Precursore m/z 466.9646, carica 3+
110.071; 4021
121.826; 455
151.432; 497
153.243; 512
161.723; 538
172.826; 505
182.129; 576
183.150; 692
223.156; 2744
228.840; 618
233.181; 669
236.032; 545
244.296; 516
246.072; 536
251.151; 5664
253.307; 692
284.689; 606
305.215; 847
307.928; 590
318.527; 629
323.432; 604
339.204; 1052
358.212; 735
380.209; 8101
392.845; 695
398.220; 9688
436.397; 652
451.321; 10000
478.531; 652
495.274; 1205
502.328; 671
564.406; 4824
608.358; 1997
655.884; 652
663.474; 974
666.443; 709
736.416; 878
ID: HLFPIQVIK(tmtpro) (confident, 99%)
Calculated mass: 1397.8719 Da; Error: +0.0 ppm; Share of listed intensity explained: 79%; Backbone bonds with an ion: 7 of 8; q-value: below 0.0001; Source protein: WD repeat-containing protein 7 (Wdr7, Q920I9); Protein positions: 559-567
Annotated peaks: 451.321: y1, 564.406: y2, 663.474: y3, 251.151: b2, 398.220: b3, 495.274: b4, 608.358: b5, 736.416: b6, 380.209: b3-H2O, 223.156: a2, 339.204: int. PIQ, 358.212: int. LFP, 110.071: H immonium, 305.215: cleaved tag

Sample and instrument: Organism of origin: Mus musculus. Conditions of this sample: strain: Ts65Dn x B6C3F1 offspring; material: cerebral cortex synaptic fraction; extract: Triton-insoluble synaptic fraction. Proteins were cut into peptides with trypsin. The instrument in this experiment was Orbitrap Fusion.